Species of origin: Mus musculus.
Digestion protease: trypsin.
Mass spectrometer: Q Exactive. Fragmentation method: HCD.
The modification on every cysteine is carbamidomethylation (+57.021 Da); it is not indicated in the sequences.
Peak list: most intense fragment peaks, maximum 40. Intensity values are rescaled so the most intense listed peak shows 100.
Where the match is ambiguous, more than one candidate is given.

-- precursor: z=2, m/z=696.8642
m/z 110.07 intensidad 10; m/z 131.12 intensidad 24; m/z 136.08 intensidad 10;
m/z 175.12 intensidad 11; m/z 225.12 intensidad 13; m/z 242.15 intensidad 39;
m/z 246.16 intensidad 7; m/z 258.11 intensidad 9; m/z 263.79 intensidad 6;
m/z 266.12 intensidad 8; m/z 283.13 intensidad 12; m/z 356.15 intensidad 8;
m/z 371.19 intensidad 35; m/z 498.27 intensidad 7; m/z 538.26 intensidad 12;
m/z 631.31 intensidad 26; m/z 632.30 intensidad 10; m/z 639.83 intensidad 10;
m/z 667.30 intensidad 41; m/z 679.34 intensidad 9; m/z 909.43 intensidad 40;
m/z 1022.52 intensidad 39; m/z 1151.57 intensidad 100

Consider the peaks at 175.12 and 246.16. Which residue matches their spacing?
For a gap of 71.04, the match is alanine (A), with residue mass 71.04.

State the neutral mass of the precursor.
Subtract 1.00728 from the m/z and multiply the result by 2: 1391.714 Da.

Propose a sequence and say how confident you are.
* IQELK(+114.04)EEYAR	very likely, 90%

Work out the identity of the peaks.
imm(Y) = 136.08 | y1 = 175.12 | b2-NH3 = 225.12 | b2 = 242.15 | y2 = 246.16 | int. QE = 258.11 | b3 = 371.19 | y4 = 538.26 | y9-H2O++ = 631.31 | y5 = 667.30 | y6 = 909.43 | y7 = 1022.52 | y8 = 1151.57

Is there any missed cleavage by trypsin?
No missed sites.

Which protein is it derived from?
Kinetochore protein Spc25 (Spc25, Q3UA16), residues 105 to 114.

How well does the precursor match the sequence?
With a calculated m/z of 696.8595, the error comes to +6.7 ppm.